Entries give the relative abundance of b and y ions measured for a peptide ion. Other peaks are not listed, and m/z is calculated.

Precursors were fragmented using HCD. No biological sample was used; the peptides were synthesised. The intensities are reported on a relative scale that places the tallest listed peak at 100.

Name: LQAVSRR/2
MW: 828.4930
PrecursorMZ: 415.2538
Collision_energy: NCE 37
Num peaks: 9
175.119 100 y1
242.150 30 b2
294.682 5 y5++
313.187 15 b3
358.712 28 y6++
418.252 5 y3
517.320 9 y4
588.358 24 y5
716.416 4 y6

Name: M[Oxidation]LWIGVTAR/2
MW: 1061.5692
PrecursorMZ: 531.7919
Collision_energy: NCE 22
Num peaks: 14
175.119 3 y1
246.156 3 y2
261.127 47 b2
347.204 17 y3
401.732 5 y7++
446.272 7 y4
447.206 75 b3
503.294 100 y5
560.290 26 b4
616.378 84 y6
716.380 6 b6
802.457 92 y7
817.428 1 b7
915.541 5 y8

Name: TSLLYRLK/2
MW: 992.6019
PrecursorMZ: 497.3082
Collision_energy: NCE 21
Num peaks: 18
147.113 13 y1
189.087 45 b2
260.197 7 y2
302.171 37 b3
346.726 2 y5++
367.713 2 b6++
403.268 100 y6++
415.255 15 b4
416.298 11 y3
424.255 2 b7++
446.784 41 y7++
578.318 2 b5
579.361 67 y4
692.445 55 y5
734.420 6 b6
805.529 34 y6
847.504 9 b7
892.561 4 y7

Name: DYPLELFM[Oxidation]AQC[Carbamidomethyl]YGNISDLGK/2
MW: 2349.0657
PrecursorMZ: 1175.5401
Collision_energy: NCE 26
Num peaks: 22
204.134 23 y2
279.098 8 b2
317.218 8 y3
376.150 13 b3
432.245 7 y4
489.234 6 b4
519.277 34 y5
618.277 22 b5
731.361 21 b6
803.426 28 y8
878.429 8 b7
966.489 18 y9
1025.465 7 b8
1036.495 100 y18++
1096.502 9 b9
1126.520 34 y10
1254.578 19 y11
1325.615 45 y12
1472.651 32 y13
1619.719 35 y14
1732.803 23 y15
1861.846 13 y16

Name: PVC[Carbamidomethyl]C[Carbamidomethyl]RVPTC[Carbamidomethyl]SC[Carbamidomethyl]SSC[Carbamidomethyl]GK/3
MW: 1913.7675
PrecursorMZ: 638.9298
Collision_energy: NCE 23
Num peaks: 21
147.113 2 y1
197.128 16 b2
337.149 2 b5++
357.159 4 b3
386.683 6 b6++
451.197 1 y4
485.733 4 b8++
538.229 2 y5
565.749 3 b9++
572.215 6 y10++
609.265 3 b10++
698.260 2 y6
699.800 2 y12++
772.359 4 b6
779.815 12 y13++
785.292 3 y7
859.830 100 y14++
884.838 2 b15++
909.365 21 y15++
945.322 3 y8
1143.423 4 y10

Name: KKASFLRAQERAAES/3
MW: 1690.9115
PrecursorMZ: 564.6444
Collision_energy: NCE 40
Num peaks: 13
106.050 1 y1
129.102 28 b2++
257.197 2 b2
509.257 1 y9++
533.268 3 y5
565.799 3 y10++
639.333 5 y11++
662.310 1 y6
682.849 18 y12++
718.368 100 y13++
782.416 72 y14++
790.369 2 y7
861.406 5 y8

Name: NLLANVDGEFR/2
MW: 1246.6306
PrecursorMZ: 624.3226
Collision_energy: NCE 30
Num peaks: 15
175.119 3 y1
228.134 52 b2
322.187 10 y2
341.218 42 b3
412.255 6 b4
451.230 1 y3
508.251 26 y4
510.759 2 y9++
526.298 1 b5
623.278 32 y5
625.367 3 b6
722.347 15 y6
836.390 48 y7
907.427 100 y8
1020.511 71 y9

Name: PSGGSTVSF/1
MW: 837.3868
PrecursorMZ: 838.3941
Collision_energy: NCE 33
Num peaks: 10
166.086 7 y1
185.092 29 b2
242.114 24 b3
253.118 25 y2
299.135 100 b4
352.187 5 y3
386.167 88 b5
487.215 46 b6
586.283 44 b7
673.315 19 b8

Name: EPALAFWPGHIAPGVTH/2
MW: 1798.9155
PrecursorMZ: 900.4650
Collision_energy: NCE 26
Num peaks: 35
156.077 30 y1
227.103 2 b2
257.124 32 y2
298.140 7 b3
356.193 2 y3
411.224 10 b4
413.214 3 y4
482.261 21 b5
493.264 7 y10++
510.267 70 y5
581.304 26 y6
586.304 8 y11++
629.329 26 b6
659.838 7 y12++
694.388 6 y7
695.357 9 y13++
751.899 9 y14++
772.406 1 b15++
787.417 13 y15++
815.409 27 b7
822.930 2 b16++
831.447 6 y8
835.944 9 y16++
888.469 8 y9
985.521 100 y10
1106.542 3 b10
1171.601 31 y11
1219.626 7 b11
1290.663 17 b12
1318.669 20 y12
1389.706 14 y13
1502.790 2 y14
1543.806 4 b15
1573.827 2 y15
1644.853 4 b16

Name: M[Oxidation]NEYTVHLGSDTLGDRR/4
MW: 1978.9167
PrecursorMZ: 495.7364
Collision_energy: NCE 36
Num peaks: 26
166.114 33 y2++
175.119 25 y1
252.138 2 y4++
262.086 9 b2
308.680 4 y5++
326.165 2 y9+++
331.220 30 y2
359.204 58 y6++
391.128 6 b3
409.546 49 y11+++
416.717 3 y7++
442.569 6 y12+++
460.233 8 y8++
476.251 9 y13+++
488.744 83 y9++
503.268 4 y4
530.606 5 y14+++
545.286 100 y10++
613.815 61 y11++
616.353 2 y5
663.350 18 y12++
713.873 16 y13++
717.400 6 y6
795.405 4 y14++
976.481 4 y9
1089.565 2 y10

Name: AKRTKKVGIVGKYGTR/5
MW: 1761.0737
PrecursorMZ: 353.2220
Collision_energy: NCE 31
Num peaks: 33
175.119 24 y1
178.624 1 b3++
200.139 2 b2
238.498 1 b6+++
248.629 6 y4++
260.817 2 y7+++
271.520 3 b7+++
276.167 10 y2
290.527 3 b8+++
293.195 3 b5++
312.677 16 y5++
328.222 5 b9+++
333.188 100 y3
341.188 48 y6++
356.240 3 b3
357.243 12 b6++
361.245 1 b10+++
390.722 37 y7++
406.777 7 b7++
435.288 19 b8++
447.264 1 y8++
457.288 1 b4
475.775 7 y9++
491.830 19 b9++
496.251 75 y4
525.309 2 y10++
541.364 3 b10++
569.875 3 b11++
585.383 4 b5
624.346 5 y5
681.368 23 y6
713.478 3 b6
780.436 5 y7

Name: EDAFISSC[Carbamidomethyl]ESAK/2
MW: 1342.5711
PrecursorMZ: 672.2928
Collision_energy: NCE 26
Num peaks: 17
147.113 1 y1
218.150 1 y2
245.077 13 b2
305.182 4 y3
316.114 24 b3
434.225 2 y4
441.205 2 y8++
463.182 15 b4
514.740 2 y9++
576.266 5 b5
594.255 5 y5
663.298 2 b6
681.287 18 y6
768.319 100 y7
881.403 54 y8
1028.472 18 y9
1099.509 8 y10